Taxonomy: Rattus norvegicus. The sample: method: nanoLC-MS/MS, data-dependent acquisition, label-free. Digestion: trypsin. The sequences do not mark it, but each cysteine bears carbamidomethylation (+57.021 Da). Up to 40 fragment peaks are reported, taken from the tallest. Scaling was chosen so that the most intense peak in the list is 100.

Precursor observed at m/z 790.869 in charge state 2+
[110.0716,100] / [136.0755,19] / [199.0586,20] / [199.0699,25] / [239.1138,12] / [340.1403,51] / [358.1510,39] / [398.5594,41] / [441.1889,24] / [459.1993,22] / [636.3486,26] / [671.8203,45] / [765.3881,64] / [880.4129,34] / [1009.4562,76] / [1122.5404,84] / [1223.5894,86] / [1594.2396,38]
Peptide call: GYHTIEDEALYNR
Certainty: confident
Theoretical neutral mass: 1579.7267 Da; Intensity explained: 85%; From protein: Adenosine deaminase (Ada, Q920P6); Protein's organism: Rattus norvegicus; Cleavage: one end was not made by the enzyme; Order taken from the database: G1-H3, A9-R13
Marked peaks: 636.35 = y5+, 765.39 = y6+, 880.41 = y7+, 1009.46 = y8+, 1122.54 = y9+, 1223.59 = y10+, 358.15 = b3+, 459.20 = b4+, 671.82 = y11-H2O++, 340.14 = b3-H2O+, 441.19 = b4-H2O+, 239.11 = internal HT, 110.07 = imm(H), 136.08 = imm(Y)